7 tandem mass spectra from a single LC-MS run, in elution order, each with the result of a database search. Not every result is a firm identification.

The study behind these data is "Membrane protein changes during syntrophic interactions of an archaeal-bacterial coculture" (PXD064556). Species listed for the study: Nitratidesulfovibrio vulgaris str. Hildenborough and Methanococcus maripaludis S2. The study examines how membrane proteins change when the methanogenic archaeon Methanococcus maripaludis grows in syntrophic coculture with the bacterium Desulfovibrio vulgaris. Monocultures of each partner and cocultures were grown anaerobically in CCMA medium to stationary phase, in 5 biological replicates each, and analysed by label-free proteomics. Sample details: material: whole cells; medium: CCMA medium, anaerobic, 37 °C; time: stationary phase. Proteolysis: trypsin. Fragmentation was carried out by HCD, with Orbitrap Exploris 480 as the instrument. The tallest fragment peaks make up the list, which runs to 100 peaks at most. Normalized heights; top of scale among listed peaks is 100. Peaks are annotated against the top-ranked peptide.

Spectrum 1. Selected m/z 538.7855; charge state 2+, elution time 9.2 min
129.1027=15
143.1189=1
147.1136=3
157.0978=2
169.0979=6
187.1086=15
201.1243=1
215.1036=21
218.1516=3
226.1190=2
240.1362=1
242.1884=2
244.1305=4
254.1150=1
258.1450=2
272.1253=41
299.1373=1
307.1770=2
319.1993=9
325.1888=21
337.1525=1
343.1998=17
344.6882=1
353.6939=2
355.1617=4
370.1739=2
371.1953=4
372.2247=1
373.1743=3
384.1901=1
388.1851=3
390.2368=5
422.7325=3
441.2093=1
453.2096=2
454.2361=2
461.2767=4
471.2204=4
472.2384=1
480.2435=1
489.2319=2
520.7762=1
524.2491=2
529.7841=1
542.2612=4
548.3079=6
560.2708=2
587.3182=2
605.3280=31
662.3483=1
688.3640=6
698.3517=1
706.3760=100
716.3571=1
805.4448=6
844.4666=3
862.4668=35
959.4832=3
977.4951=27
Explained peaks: 147.1136 y1+, 218.1516 y2+, 319.1993 y3+, 390.2368 y4+, 461.2767 y5+, 548.3079 y6+, 605.3280 y7+, 706.3760 y8+, 353.6939 y8++, 805.4448 y9+, 862.4668 y10+, 977.4951 y11+, 215.1036 b2+, 272.1253 b3+, 371.1953 b4+, 472.2384 b5+, 129.1027 y1-H2O+, 201.1243 y2-NH3+, 372.2247 y4-H2O+, 587.3182 y7-H2O+, 688.3640 y8-H2O+, 344.6882 y8-H2O++, 422.7325 y10-H2O++, 959.4832 y11-H2O+, 480.2435 y11-H2O++, 254.1150 b3-H2O+, 454.2361 b5-H2O+, 187.1086 a2+, 244.1305 a3+, 343.1998 a4+, 529.7841 precursor-H2O++, 157.0978 internal-GV, 240.1362 internal-GVT-H2O, 258.1450 internal-GVT, 373.1743 internal-N(+0.98)GVT
Top candidate: VN(+0.98)GVTGSAATAK, probability 99%
Molecular formula: C44H77N13O18
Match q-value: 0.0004
Neutral mass: 1075.556 Da

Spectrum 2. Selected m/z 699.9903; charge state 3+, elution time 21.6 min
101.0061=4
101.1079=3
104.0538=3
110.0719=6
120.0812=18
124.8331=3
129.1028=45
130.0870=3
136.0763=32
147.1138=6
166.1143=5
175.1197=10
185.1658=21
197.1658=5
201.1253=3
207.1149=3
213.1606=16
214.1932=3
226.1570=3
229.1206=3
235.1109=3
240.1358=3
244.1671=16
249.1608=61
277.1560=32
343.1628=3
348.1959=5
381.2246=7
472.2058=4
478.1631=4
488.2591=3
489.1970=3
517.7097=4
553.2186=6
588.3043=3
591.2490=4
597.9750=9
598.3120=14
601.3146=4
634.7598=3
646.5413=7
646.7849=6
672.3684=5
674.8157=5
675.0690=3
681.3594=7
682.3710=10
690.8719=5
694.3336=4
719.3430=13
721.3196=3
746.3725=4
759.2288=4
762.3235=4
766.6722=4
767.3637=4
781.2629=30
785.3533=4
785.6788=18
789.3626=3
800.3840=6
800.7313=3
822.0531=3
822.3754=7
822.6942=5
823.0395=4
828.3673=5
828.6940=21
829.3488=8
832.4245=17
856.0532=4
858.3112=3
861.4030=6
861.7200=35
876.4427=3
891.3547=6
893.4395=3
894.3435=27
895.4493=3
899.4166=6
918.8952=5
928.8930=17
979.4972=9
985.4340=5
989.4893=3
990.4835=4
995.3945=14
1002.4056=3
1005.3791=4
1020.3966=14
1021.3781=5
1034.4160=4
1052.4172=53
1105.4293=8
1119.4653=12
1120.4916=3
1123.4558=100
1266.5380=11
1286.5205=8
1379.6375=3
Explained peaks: no assignments
Top candidate: unknown
Neutral mass: 2096.949 Da

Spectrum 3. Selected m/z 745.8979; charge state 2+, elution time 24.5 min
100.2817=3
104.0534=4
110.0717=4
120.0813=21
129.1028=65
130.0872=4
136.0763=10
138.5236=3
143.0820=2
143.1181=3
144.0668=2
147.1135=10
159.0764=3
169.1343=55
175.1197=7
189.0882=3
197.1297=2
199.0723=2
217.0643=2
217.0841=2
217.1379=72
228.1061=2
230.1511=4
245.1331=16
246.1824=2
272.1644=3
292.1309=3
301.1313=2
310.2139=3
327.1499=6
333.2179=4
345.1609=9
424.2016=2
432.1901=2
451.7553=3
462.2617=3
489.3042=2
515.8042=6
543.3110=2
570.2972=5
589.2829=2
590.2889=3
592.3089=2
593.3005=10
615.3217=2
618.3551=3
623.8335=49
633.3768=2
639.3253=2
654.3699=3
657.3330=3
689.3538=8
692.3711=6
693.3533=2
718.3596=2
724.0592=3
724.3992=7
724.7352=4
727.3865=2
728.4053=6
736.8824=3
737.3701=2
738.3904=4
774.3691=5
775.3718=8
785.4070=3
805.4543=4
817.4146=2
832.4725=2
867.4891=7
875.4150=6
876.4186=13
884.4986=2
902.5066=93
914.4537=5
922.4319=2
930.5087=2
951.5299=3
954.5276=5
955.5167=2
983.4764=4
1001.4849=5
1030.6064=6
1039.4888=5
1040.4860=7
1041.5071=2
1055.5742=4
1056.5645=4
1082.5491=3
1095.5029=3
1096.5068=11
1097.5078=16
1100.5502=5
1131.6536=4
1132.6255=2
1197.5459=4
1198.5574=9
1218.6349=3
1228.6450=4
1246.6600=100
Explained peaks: 175.1197 y1+, 633.3768 y5+, 867.4891 y7+, 954.5276 y8+, 1055.5742 y9+, 159.0764 b2+, 272.1644 b3+, 1218.6349 b11+, 736.8824 precursor-NH3++, 110.0717 imm H, 120.0813 imm F, 136.0763 imm Y
Top candidate: TGLYTSPHFITPR via the M+1 peak, probability 25% / TGLYTSPHFLTPR via the M+1 peak, probability 25%
The sequence fits with Ile and with Leu.
Neutral mass: 1489.781 Da (M+1 peak)

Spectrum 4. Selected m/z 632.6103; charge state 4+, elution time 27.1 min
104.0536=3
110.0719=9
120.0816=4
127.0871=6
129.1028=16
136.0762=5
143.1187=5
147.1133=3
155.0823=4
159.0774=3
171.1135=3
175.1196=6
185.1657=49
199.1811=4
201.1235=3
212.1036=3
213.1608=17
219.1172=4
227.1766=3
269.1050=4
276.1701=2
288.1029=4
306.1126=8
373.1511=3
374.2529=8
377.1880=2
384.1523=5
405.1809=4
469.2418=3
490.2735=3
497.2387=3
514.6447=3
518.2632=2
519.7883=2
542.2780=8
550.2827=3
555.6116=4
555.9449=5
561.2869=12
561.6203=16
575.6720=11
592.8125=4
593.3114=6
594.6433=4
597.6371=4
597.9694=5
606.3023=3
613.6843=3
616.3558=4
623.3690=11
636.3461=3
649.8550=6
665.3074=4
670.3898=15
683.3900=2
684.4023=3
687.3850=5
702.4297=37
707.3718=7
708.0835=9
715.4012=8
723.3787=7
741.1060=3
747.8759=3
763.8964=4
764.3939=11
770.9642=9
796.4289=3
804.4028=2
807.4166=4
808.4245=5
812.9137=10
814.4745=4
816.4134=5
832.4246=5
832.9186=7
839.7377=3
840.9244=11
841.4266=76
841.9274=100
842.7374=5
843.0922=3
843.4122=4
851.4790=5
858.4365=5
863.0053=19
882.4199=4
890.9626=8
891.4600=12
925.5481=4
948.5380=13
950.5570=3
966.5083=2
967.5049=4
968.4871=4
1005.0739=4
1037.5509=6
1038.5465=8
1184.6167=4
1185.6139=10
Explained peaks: 175.1196 y1+, 702.4297 y13++, 770.9642 y14++, 814.4745 y15++, 863.0053 y16++, 575.6720 y16+++, 613.6843 y17+++, 948.5380 y18++, 1005.0739 y19++, 670.3898 y19+++, 708.0835 y20+++, 741.1060 y21+++, 159.0774 b2+, 306.1126 b3+, 405.1809 b4+, 518.2632 b5+, 288.1029 b3-H2O+, 968.4871 b10-H2O+, 377.1880 a4+, 490.2735 a5+, 616.3558 precursor-CH4SO++++, 104.0536 imm M, 110.0719 imm H
Top candidate: GTM(+15.99)VLLGNPSHPSLRPILVGQPAR via the M+1 peak, probability 90%
Molecular formula: C111H188N34O31S
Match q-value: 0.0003
Neutral mass: 2526.412 Da (M+1 peak)

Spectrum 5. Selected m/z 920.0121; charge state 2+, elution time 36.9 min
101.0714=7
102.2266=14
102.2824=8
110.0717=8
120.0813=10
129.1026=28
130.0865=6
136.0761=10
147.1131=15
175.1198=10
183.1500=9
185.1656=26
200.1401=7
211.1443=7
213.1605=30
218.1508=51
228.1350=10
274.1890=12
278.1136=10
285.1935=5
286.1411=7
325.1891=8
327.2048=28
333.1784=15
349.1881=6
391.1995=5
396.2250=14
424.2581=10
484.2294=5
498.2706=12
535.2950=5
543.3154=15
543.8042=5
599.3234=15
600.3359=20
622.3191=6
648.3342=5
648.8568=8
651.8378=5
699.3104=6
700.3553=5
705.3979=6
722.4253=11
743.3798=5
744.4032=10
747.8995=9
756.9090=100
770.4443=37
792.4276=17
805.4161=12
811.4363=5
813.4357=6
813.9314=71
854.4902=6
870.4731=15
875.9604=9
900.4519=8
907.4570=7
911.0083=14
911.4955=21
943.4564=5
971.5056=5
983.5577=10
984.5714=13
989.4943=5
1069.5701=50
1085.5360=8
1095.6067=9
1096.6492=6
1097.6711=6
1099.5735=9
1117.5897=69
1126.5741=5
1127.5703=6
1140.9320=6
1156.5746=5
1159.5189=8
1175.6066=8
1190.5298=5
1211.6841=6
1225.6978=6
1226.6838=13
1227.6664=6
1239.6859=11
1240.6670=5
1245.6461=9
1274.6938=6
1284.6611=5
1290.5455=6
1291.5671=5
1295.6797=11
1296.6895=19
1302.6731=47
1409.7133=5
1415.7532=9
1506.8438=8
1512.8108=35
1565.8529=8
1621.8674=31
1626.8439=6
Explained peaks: 147.1131 y1+, 218.1508 y2+, 333.1784 y3+, 543.3154 y5+, 600.3359 y6+, 770.4443 y8+, 907.4570 y9+, 1117.5897 y11+, 1245.6461 y12+, 1302.6731 y13+, 651.8378 y13++, 1415.7532 y14+, 1512.8108 y15+, 756.9090 y15++, 1626.8439 y16+, 813.9314 y16++, 870.4731 y17++, 213.1605 b2+, 327.2048 b3+, 424.2581 b4+, 722.4253 b7+, 1069.5701 b10+, 1239.6859 b12+, 1296.6895 b13+, 1506.8438 b15+, 1621.8674 b16+, 129.1026 y1-H2O+, 130.0865 y1-NH3+, 200.1401 y2-H2O+, 1099.5735 y11-H2O+, 1284.6611 y13-H2O+, 747.8995 y15-H2O++, 805.4161 y16-NH3++, 705.3979 b7-NH3+, 185.1656 a2+, 1211.6841 a12+, 911.0083 precursor-H2O++, 911.4955 precursor-NH3++, 183.1500 internal-PL-CO, 211.1443 internal-PL, 228.1350 internal-LN, 325.1891 internal-LNP, 396.2250 internal-PLGQ, 101.0714 imm Q
Top candidate: VLNPLGQPIDGLGPLDAK with a sodium ion in place of a proton (+21.982 Da) (unlocalised), probability 90%
Neutral mass: 1838.010 Da

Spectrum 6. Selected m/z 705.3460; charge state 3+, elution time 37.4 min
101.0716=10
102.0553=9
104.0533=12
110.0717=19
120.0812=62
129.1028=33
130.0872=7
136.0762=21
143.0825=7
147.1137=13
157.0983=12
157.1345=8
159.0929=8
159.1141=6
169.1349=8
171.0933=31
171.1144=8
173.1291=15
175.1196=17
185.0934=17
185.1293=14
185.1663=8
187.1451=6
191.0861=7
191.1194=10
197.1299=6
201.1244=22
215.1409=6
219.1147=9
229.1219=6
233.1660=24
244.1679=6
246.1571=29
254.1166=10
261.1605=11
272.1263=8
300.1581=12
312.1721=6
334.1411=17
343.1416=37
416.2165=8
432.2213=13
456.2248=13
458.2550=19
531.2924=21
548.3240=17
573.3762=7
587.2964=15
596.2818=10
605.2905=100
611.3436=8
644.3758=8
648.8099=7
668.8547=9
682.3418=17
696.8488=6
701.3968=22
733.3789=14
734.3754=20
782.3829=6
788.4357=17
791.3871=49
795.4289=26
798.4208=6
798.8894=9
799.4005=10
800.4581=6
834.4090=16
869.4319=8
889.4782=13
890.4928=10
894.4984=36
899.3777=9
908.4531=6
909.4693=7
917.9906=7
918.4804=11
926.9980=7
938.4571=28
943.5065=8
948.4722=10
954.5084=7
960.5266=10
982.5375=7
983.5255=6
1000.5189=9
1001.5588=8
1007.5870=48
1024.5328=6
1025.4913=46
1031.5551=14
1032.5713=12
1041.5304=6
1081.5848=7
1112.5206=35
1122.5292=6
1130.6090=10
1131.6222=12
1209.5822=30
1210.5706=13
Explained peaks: 147.1137 y1+, 611.3436 y10++, 668.8547 y11++, 733.3789 y12++, 798.8894 y13++, 834.4090 y14++, 948.4722 y16++, 219.1147 b2+, 334.1411 b3+, 129.1028 y1-H2O+, 130.0872 y1-NH3+, 191.1194 a2+, 102.0553 imm E, 104.0533 imm M, 120.0812 imm F
Top candidate: FADLAMEN(+0.98)GFEVRPEFLK, probability 85%
Molecular formula: C97H144N22O29S
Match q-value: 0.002
Neutral mass: 2113.016 Da

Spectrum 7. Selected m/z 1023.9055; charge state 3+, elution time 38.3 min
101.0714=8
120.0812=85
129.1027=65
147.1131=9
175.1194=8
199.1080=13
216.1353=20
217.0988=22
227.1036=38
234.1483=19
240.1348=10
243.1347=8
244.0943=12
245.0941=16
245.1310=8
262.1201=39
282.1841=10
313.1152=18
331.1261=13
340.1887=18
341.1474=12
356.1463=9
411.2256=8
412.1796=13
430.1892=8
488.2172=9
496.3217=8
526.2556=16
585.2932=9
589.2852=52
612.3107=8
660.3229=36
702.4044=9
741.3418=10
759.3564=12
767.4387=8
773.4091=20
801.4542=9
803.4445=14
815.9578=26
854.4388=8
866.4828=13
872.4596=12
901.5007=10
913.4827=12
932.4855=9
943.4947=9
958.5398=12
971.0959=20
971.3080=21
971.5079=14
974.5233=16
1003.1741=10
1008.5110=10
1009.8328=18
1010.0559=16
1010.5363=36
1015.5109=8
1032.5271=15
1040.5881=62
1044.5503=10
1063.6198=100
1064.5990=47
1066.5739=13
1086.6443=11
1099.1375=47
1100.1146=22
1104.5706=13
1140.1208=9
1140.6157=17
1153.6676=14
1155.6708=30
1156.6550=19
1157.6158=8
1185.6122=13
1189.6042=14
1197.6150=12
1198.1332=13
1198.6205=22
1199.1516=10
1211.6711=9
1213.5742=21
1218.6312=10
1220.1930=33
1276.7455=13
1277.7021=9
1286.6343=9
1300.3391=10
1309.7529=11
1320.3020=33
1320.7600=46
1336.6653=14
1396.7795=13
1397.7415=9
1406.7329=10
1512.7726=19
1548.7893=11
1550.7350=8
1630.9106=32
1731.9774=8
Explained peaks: 175.1194 y1+, 801.4542 y7+, 1040.5881 y10+, 1153.6676 y11+, 1309.7529 y13+, 1396.7795 y14+, 767.4387 y15++, 1630.9106 y16+, 815.9578 y16++, 1731.9774 y17+, 866.4828 y17++, 958.5398 y19++, 1063.6198 y21++, 1099.1375 y22++, 1155.6708 y23++, 1220.1930 y24++, 1276.7455 y25++, 244.0943 b3+, 331.1261 b4+, 430.1892 b5+, 759.3564 b8+, 1211.6711 y24-NH3++, 313.1152 b4-H2O+, 412.1796 b5-H2O+, 612.3107 b7-H2O+, 741.3418 b8-H2O+, 854.4388 b9-H2O+, 240.1348 internal-PAA, 282.1841 internal-LAP, 411.2256 internal-ELAP, 101.0714 imm Q
Top candidate: ADGSVSLELAPLAITPHSGVIPAAVGQTQLR via the M+1 peak, probability 99%
Molecular formula: C135H226N38O43
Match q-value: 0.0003
Neutral mass: 3068.695 Da (M+1 peak)